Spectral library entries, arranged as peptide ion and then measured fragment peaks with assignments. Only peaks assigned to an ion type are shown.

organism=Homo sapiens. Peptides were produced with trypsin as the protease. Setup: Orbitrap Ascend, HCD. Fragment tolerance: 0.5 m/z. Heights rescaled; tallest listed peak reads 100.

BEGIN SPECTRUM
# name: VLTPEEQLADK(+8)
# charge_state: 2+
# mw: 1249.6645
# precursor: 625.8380
Product m/z	rel_int	ion
137.1	8.2	y1-H2O
155.1	6.9	y1
185.2	59.6	a2
213.1	45.7	b2
270.1	10.5	y2
314.2	10.9	b3
341.2	7.1	y3
356.1	8.0	y6++
454.2	10.8	y4
469.2	68.5	y8++
510.7	19.2	y9-H2O++
519.7	24.0	y9++
565.4	4.1	y5-NH3
567.3	11.2	y10-H2O++
582.4	9.4	y5
616.9	12.9	p-H2O++
693.3	3.9	y6-H2O
711.5	20.8	y6
822.5	3.8	y7-H2O
840.5	24.8	y7
937.5	100.0	y8
1020.6	4.0	y9-H2O
1038.6	56.2	y9
1151.6	5.4	y10
END SPECTRUM
Conf.: 0.99

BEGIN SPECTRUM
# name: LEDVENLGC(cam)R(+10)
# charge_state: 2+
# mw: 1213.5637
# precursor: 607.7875
Product m/z	rel_int	ion
167.0	9.0	y1-H2O
185.1	11.6	y1
215.2	40.8	a2
243.0	25.0	b2
358.1	22.5	b3
402.1	23.2	y3
515.2	13.4	y4
629.3	36.6	y5
740.4	9.0	y6-H2O
758.4	48.0	y6
857.5	24.0	y7
972.5	100.0	y8
1101.5	23.7	y9
END SPECTRUM
Conf.: 0.99